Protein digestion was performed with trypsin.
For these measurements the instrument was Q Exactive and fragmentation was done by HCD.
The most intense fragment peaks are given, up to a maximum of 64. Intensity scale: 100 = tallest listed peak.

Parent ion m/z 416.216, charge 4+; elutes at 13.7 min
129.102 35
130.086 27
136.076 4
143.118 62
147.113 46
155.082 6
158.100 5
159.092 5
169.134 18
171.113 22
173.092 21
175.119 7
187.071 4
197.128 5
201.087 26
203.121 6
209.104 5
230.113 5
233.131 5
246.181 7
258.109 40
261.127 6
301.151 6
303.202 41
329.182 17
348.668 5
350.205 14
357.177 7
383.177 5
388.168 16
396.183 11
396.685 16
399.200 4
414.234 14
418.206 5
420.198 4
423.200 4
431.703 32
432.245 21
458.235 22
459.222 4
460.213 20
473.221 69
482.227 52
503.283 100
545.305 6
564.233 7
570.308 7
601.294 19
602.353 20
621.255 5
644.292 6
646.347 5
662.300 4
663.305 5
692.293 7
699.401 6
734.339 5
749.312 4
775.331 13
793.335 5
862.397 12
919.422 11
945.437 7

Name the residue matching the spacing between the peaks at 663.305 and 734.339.
The gap is 71.034, which matches alanine (A), residue mass 71.037.

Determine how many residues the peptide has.
Number of residues: 17.

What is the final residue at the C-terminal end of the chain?
Residue: lysine (K).

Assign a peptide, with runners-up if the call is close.
AVMSHHAGATPVAEGVK 99%

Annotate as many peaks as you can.
503.283 → y5
473.221 → b10-H2O^2
143.118 → a2
482.227 → b10^2
147.113 → y1
303.202 → y3
258.109 → int(AEG)
129.102 → y1-H2O
431.703 → b9^2
130.086 → y1-NH3
201.087 → int(AE)
171.113 → b2
432.245 → y4
173.092 → int(AT)
602.353 → y6
169.134 → int(PV-CO)
414.234 → y4-H2O
350.205 → y7^2
862.397 → b9
396.183 → b8^2
357.177 → int(VAEG)
945.437 → b10-H2O
246.181 → y2
699.401 → y7
301.151 → int(AGAT)
155.082 → int(AT-H2O)
197.128 → int(PV)
734.339 → b7
230.113 → int(GAT)
209.104 → int(HA)
663.305 → b6
187.071 → int(EG)

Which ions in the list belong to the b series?
b2, b6, b7, b8, b9 and b10.

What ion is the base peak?
You are looking at y5 at m/z 503.283, which corresponds to the last 5 residues (AEGVK), charge 1+.

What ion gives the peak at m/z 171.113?
The identity of the m/z 171.113 peak is b2: the first 2 residues (AV), charge 1+.

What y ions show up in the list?
y1, y2, y3, y4, y5, y6 and y7.